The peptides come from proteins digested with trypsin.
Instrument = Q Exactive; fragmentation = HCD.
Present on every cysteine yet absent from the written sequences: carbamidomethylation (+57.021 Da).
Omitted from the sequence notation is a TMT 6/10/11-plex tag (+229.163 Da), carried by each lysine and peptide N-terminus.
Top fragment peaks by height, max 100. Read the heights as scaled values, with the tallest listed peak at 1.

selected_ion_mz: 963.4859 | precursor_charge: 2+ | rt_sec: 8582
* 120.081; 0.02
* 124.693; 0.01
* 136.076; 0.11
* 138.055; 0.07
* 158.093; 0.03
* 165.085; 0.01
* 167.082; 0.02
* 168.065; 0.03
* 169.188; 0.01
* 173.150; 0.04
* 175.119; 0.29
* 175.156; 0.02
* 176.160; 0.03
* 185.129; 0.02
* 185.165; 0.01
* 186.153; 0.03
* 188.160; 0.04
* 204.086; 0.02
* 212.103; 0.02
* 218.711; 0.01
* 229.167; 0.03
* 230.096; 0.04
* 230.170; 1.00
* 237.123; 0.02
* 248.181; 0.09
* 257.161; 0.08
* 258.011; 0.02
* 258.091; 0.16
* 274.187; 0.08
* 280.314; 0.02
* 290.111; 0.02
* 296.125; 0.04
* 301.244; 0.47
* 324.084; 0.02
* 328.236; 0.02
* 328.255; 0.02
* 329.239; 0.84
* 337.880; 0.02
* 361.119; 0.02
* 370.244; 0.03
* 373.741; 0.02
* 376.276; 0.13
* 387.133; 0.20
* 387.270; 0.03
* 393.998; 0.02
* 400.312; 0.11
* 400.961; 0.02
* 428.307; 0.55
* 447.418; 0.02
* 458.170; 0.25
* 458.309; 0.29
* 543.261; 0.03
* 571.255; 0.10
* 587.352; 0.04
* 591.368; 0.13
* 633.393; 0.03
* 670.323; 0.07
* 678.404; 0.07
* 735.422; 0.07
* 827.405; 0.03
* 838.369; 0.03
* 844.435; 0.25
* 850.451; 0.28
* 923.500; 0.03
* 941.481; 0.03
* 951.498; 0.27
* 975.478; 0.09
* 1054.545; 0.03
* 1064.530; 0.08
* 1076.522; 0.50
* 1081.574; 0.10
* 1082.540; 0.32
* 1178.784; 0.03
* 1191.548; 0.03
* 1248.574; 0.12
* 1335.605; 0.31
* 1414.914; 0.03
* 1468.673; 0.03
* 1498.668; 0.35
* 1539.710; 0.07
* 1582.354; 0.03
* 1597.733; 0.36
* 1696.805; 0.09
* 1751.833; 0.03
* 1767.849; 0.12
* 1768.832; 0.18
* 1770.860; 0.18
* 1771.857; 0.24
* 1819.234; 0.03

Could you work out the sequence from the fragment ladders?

The precursor at m/z 963.4859 with charge 2+ has a neutral mass of 1924.957 Da.

y series, C-terminal residue first, counted from water plus a proton (19.018):
y1 175.119: +156.101 = R
y2 274.187: +99.068 = V
y3 387.270: +113.083 = L/I
y4 458.309: +71.039 = A
y5 587.352: +129.043 = E
y7 844.435: +257.083 = a gap that could be C(+57.02) + P, or E + Q
y8 975.478: +131.043 = M
y9 1076.522: +101.044 = T
y10 1191.548: +115.026 = D
y11 1248.574: +57.026 = G
y12 1335.605: +87.031 = S
y13 1498.668: +163.063 = Y
y14 1597.733: +99.065 = V
Interval from the last y ion to the full peptide (MH+): 328.23 = V with the terminal +229.16

Beginning at a proton (1.007), read the b ions from the N-terminus:
b1 329.239: +328.232 = V with the terminal +229.16
b2 428.307: +99.068 = V
b3 591.368: +163.061 = Y
b4 678.404: +87.036 = S
b5 735.422: +57.018 = G
b6 850.451: +115.029 = D
b7 951.498: +101.047 = T
b8 1082.540: +131.042 = M
b(n) 1468.673: +386.133 = a gap that this step does not resolve
b(n) 1539.710: +71.037 = A
How far from the last b ion to MH+ minus water? 368.24 = a gap that this step does not resolve

That gives VVYSGDTM[gap 257.083]EALVR; these steps do not settle the rest. Any L could be I.

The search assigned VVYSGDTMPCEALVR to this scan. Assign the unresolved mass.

- PC[+57.0215]: calculated 257.083, observed 257.083
Whole peptide: calculated 1924.959 Da, measured 1924.957.

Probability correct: 0.99
Fragment matches: 175.12: y1, 274.19: y2, 387.27: y3, 458.31: y4, 587.35: y5, 844.44: y7, 975.48: y8, 1076.52: y9, 1191.55: y10, 1248.57: y11, 1335.61: y12, 1498.67: y13, 1597.73: y14, 329.24: b1, 428.31: b2, 591.37: b3, 678.40: b4, 735.42: b5, 850.45: b6, 951.50: b7, 1082.54: b8, 1468.67: b11, 1539.71: b12, 158.09: y1-NH3, 257.16: y2-NH3, 370.24: y3-NH3, 827.41: y7-NH3, 1064.53: b8-H2O, 301.24: a1, 400.31: a2, 923.50: a7, 1054.55: a8, 185.13: int. AL, 230.10: int. PC-CO, 258.09: int. PC, 361.12: int. CEA, 387.13: int. PCE, 458.17: int. PCEA, 571.26: int. PCEAL, 670.32: int. PCEALV, 136.08: Imm-Y, 230.17: cleaved tag